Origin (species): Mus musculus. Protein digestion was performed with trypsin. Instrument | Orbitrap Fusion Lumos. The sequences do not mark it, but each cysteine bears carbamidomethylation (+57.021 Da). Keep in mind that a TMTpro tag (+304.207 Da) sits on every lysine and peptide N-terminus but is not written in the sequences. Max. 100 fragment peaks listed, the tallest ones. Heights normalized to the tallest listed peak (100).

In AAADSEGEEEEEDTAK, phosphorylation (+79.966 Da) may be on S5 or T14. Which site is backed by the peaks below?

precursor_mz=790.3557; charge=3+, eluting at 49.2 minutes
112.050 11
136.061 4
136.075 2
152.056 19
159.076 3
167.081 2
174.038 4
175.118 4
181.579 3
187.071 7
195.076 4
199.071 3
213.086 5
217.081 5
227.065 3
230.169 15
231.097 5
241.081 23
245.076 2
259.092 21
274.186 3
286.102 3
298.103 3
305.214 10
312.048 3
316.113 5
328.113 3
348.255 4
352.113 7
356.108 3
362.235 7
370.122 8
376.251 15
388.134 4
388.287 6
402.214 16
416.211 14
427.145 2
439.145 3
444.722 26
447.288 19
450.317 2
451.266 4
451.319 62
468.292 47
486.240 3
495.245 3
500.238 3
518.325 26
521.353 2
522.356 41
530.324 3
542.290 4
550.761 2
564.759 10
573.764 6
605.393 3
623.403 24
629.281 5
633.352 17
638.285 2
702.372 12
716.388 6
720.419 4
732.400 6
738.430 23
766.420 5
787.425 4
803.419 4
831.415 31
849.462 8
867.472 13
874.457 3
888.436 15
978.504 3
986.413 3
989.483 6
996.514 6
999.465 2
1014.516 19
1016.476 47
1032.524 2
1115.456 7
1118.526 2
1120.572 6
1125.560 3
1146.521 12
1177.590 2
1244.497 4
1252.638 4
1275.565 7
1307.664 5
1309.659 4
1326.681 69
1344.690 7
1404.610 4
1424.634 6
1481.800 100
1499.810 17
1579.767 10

What is seen for y3 at 623.403, y4 at 738.430 and y5 at 867.472 fits S5 and does not fit T14. The location is S5: AAADS[Phospho]EGEEEEEDTAK.

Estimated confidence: firm
Assignments:
int EGE-H2O 298.103
cleaved tag 305.214
int EGE 316.113
a1 348.255
int EEE-H2O 370.122
b1 376.251
int EEE 388.134
b2 447.288
y1 451.319
b3 518.325
y2 522.356
y3-H2O 605.393
y3 623.403
b4 633.352
b5-H3PO4 702.372
y4-H2O 720.419
y4 738.430
b6-H3PO4 831.415
y5-H2O 849.462
y5 867.472
b7-H3PO4 888.436
y6-H2O 978.504
b7 986.413
y6 996.514
b8 1115.456
y7 1125.560
b9-H3PO4 1146.521
b9 1244.497
b10-H3PO4 1275.565
b11-H3PO4 1404.610